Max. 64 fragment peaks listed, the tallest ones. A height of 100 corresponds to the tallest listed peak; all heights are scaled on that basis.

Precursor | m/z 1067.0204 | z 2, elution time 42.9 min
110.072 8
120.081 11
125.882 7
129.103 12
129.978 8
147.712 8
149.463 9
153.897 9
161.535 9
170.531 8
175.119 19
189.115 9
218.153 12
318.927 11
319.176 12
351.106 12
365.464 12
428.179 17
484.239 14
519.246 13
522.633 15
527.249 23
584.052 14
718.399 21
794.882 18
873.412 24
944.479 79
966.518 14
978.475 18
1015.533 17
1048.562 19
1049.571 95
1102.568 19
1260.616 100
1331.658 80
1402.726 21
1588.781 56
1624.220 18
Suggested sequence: DVGSSVWAAGTSAPEEKGWAK, fairly high, 90%
Mods: none | Elemental formula: C94H141N25O32 | Monoisotopic mass: 2132.0174 Da | Mass error: +4.1 ppm | Intensity explained: 57% | Bonds covered: 8 of 20 | From protein: Serine/threonine-protein phosphatase 6 regulatory subunit 2 (PPP6R2, O75170) | Residues: 733-753 | Protein's organism: Homo sapiens | Precursor neutral mass: 2132.026 Da | Residues whose order the peaks leave open: D1-V6, W7-A8, G10-T11, P14-E15, E16-W19, A20-K21
Annotated peaks:
110.072 8 ?
120.081 11 ?
125.882 7 ?
129.103 12 y1-H2O
129.978 8 ?
147.712 8 ?
149.463 9 ?
153.897 9 ?
161.535 9 ?
170.531 8 ?
175.119 19 ?
189.115 9 ?
218.153 12 y2
318.927 11 ?
319.176 12 ?
351.106 12 ?
365.464 12 ?
428.179 17 b5-H2O
484.239 14 int(PEEK)
519.246 13 ?
522.633 15 ?
527.249 23 b6-H2O
584.052 14 ?
718.399 21 y6
794.882 18 y15(2+)
873.412 24 b9
944.479 79 y8
966.518 14 ?
978.475 18 ?
1015.533 17 y9
1048.562 19 ?
1049.571 95 ?
1102.568 19 y10
1260.616 100 y12
1331.658 80 y13
1402.726 21 ?
1588.781 56 y15
1624.220 18 ?

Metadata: Sample organism: Homo sapiens. Digested with trypsin. Ion dissociation was performed by HCD.